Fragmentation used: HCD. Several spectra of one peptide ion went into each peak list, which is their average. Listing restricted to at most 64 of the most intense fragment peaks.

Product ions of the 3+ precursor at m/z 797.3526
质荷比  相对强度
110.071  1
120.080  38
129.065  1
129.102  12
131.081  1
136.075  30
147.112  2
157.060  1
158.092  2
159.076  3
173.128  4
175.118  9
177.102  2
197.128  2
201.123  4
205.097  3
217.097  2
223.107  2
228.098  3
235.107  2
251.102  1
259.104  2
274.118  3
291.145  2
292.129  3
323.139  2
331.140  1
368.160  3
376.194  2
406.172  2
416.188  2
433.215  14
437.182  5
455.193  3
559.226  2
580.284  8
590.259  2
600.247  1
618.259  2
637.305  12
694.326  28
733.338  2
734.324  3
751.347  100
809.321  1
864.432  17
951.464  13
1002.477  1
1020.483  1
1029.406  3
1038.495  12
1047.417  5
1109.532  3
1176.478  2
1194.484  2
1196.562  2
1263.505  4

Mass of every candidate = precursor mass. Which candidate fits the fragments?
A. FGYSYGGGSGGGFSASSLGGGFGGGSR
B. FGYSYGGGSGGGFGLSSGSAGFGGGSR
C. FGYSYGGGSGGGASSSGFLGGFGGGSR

A
Totals of matched b and y ions: 18 for A, 12 for B and 11 for C.

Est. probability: 0.99
Fragment assignments:
- 120.080: imm F
- 131.081: internal SA-CO
- 136.075: imm Y
- 158.092: y1-NH3
- 159.076: internal SA
- 173.128: internal SL-CO
- 175.118: y1
- 177.102: a2
- 201.123: internal SL
- 205.097: b2
- 217.097: internal FS-H2O
- 223.107: internal YS-CO
- 235.107: internal FS
- 251.102: internal YS
- 259.104: internal GGGS
- 274.118: internal GFS-H2O
- 292.129: internal GFS
- 368.160: b3
- 376.194: y4
- 416.188: y5-NH3
- 433.215: y5
- 437.182: b4-H2O
- 455.193: b4
- 580.284: y6
- 590.259: a5
- 600.247: b5-H2O
- 618.259: b5
- 637.305: y7
- 694.326: y8
- 733.338: y9-H2O
- 734.324: y9-NH3
- 751.347: y9
- 864.432: y10
- 951.464: y11
- 1020.483: y12-H2O
- 1029.406: b12-H2O
- 1038.495: y12
- 1047.417: b12
- 1109.532: y13
- 1176.478: b13-H2O
- 1194.484: b13
- 1196.562: y14
- 1263.505: b14-H2O